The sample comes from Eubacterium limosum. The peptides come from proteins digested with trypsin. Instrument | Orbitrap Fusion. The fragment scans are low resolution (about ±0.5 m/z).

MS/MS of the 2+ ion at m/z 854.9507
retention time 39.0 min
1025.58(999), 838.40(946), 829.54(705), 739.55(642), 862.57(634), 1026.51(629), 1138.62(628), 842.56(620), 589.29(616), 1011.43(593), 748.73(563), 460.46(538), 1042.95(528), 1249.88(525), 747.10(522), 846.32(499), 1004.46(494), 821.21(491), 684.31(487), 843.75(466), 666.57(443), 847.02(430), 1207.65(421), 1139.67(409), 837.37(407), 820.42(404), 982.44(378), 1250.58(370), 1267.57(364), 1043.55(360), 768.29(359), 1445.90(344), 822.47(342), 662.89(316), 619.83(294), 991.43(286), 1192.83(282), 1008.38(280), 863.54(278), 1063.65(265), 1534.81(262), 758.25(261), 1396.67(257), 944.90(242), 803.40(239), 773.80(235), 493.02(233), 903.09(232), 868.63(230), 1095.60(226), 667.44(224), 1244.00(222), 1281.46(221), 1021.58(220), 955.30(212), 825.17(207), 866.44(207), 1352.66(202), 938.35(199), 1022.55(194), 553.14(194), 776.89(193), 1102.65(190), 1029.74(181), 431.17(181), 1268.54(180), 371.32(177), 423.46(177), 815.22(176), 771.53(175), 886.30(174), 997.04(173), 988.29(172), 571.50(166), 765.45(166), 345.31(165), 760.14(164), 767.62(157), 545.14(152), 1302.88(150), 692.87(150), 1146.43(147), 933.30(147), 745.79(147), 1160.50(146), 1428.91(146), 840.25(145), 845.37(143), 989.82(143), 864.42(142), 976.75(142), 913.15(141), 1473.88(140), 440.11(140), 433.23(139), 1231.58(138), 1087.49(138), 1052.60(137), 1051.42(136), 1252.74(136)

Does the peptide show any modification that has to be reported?
Yes, the following: carbamidomethylation on C8.

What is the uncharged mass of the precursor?
Take the m/z, subtract 1.00728, multiply what remains by 2, and you get 1707.887 Da.

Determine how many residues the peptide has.
Peptide length = 14 residues.

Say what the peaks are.
460.46  y4
589.29  y5 +E
862.57  y7 +C[Carbamidomethyl]I
1025.58  y8 +Y
1138.62  y9 +L
1267.57  y10 +E
571.50  b5
684.31  b6 +L
1534.81  b13
829.54  b7-H2O
1102.65  b9-H2O
1231.58  b10-H2O
846.32  parent-H2O++
863.54  y7 isotope
1026.51  y8 isotope
1139.67  y9 isotope
1268.54  y10 isotope

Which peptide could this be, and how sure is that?
- TLVQELYC[Carbamidomethyl]IETLAR | 0.99

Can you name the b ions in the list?
b5, b6 and b13.

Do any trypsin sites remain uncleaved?
Missed sites: 0.

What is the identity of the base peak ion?
m/z 1025.58: y8, the last 8 residues (YCIETLAR), charge 1+.

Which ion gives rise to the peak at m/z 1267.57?
Peak at m/z 1267.57, assigned y10: the last 10 residues (ELYCIETLAR), charge 1+.